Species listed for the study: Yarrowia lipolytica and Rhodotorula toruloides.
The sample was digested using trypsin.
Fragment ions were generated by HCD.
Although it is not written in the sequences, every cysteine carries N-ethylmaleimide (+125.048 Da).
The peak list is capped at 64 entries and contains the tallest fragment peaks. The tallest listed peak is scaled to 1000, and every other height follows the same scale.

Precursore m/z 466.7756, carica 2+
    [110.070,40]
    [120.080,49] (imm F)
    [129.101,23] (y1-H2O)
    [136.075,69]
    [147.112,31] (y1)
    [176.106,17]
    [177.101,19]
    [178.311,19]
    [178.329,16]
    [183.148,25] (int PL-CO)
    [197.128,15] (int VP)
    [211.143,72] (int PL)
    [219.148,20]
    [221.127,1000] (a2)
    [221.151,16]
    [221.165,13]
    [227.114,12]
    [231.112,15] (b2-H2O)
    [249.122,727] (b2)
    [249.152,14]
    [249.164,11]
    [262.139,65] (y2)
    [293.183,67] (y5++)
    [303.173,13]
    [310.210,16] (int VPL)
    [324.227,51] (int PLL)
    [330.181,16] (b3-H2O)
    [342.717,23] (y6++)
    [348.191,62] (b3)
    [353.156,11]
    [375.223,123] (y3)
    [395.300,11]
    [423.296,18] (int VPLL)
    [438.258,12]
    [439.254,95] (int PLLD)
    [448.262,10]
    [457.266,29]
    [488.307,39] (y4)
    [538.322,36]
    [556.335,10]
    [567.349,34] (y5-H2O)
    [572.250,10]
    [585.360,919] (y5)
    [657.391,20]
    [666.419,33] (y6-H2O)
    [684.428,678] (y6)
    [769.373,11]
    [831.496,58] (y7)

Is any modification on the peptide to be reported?
Modifications to report: none.

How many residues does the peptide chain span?
8 residues.

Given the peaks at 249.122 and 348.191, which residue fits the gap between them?
A difference of 99.069 is observed; it matches valine (V), residue mass 99.068.

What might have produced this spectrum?
TFVPLLDK
Chance of being right: 99%
Other contenders: none

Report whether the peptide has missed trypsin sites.
None were missed.

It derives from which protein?
DNA-directed RNA polymerase subunit (RHTO0S_03e08702g, A0A061AMJ1, Rhodotorula toruloides), residues 1416 to 1423 (not unique: other genes encoding it, 3).